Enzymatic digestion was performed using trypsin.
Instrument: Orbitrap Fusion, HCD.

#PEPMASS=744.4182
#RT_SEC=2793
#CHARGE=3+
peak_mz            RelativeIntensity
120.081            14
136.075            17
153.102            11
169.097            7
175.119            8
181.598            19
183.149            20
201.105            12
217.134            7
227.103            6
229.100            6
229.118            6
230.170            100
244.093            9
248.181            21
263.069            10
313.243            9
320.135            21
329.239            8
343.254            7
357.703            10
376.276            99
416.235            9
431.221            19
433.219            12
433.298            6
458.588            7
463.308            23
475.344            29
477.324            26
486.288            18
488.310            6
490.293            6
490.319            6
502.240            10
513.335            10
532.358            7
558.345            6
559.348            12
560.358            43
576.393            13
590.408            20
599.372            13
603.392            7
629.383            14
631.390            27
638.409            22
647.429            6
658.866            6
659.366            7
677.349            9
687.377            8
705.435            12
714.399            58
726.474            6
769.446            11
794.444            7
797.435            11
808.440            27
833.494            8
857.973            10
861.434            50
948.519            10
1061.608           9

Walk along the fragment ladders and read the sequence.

The uncharged mass of the precursor at m/z 744.4182 (3+) is 2230.233 Da.

y series, C-terminal end first, starting from the mass of water plus a proton (19.018):
y1 376.276: +357.258 = K(+229.16)
y2 477.324: +101.048 = T
y3 590.408: +113.084 = L/I
y4 705.435: +115.027 = D
y5 833.494: +128.059 = Q
y6 948.519: +115.025 = D
y7 1061.608: +113.089 = L/I
From the final y ion to the whole peptide (MH+): 1169.63 = unidentified residues

b ions, from the N-terminus, starting at a proton (1.007):
b2 486.288: +485.281 = maybe Q + Q, after taking off the terminal +229.16
b3 599.372: +113.084 = L/I
b4 714.399: +115.027 = D
b5 861.434: +147.035 = M(+15.99)

Between the cleavages of b 861.434 and y 1061.608, by the precursor mass: 309.21 = unidentified residues

That gives {485.281}LDM[Oxidation]{309.21}LDQDLTK[TMT6plex]; these steps do not settle the rest. Leu and Ile weigh the same, so both are written L.

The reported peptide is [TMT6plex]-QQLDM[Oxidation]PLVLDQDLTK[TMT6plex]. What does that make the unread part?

[TMT6plex]-QQ weighs 485.280, for the gap of 485.281.
PLV weighs 309.205, for the gap of 309.21.
Peptide mass: 2230.228 Da (calculated).

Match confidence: high
What each peak is: 230.17 cleaved tag; 376.28 y1; 477.32 y2; 486.29 b2; 590.41 y3; 599.37 b3; 705.44 y4; 714.40 b4; 797.44 b5-CH4SO; 833.49 y5; 861.43 b5; 948.52 y6; 1061.61 y7